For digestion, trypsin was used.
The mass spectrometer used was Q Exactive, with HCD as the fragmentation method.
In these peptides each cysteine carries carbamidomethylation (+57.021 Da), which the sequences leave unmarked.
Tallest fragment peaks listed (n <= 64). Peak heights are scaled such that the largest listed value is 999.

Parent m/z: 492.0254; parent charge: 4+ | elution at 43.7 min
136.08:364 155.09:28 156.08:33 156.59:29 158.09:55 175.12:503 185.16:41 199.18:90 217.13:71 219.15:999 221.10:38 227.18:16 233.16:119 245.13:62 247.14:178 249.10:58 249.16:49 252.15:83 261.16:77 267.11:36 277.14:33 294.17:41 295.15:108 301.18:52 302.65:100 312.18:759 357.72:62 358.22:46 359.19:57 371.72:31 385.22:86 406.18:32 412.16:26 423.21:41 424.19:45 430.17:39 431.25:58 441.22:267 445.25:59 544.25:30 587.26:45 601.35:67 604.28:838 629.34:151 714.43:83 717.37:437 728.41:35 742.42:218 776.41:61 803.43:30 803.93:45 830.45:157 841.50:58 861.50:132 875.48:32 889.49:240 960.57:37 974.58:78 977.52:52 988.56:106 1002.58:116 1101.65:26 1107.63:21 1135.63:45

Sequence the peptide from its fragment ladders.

Precursor m/z 492.0254, charge 4+, neutral mass 1964.072 Da.

y ions: C-terminus first, starting mass water plus a proton (19.018):
y1 175.12: +156.10 = R
y2 312.18: +137.06 = H
y3 441.22: +129.04 = E
y4 604.28: +163.06 = Y
y5 717.37: +113.09 = L/I
y6 830.45: +113.08 = L/I
y7 977.52: +147.07 = F
Delta mass, final y ion to intact peptide (MH+): 987.56 = a gap that this step does not resolve

b series, read from the N-terminus, starting from a proton (1.007):
b2 247.14: +246.13 = a gap, perhaps F + V
b? 728.41: +481.27 = a gap that this step does not resolve
b? 875.48: +147.07 = F
b? 988.56: +113.08 = L/I
b? 1135.63: +147.07 = F

These singly charged ions give only part of the sequence: [246.13 Da][481.27 Da]FLFLLYEHR. Leu and Ile weigh the same, so both are written L.

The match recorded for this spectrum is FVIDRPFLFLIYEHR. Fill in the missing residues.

FV weighs 246.137, for the gap of 246.13.
IDRP weighs 481.265, for the gap of 481.27.
Calculated mass 1964.067 Da; observed 1964.072 Da.

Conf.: confident
Peak labels: 136.08: immonium Y, 156.59: y_2 2+, 158.09: y_1-NH3, 175.12: y_1, 199.18: LI-CO internal, 217.13: PF-CO internal, 219.15: a_2, 227.18: LI internal, 233.16: FL-CO internal, 245.13: PF internal, 247.14: b_2, 249.10: EH-H2O internal, 261.16: FL internal, 267.11: EH internal, 294.17: y_2-H2O, 295.15: y_2-NH3, 302.65: y_4 2+, 312.18: y_2, 359.19: y_5 2+, 385.22: IDR internal, 412.16: YEH-H2O internal, 423.21: y_3-H2O, 424.19: y_3-NH3, 430.17: YEH internal, 441.22: y_3, 587.26: y_4-NH3, 604.28: y_4, 717.37: y_5, 728.41: b_6, 803.43: y_12 2+, 803.93: y_12 2+ iso1, 830.45: y_6, 875.48: b_7, 960.57: a_8, 977.52: y_7, 988.56: b_8, 1107.63: a_9, 1135.63: b_9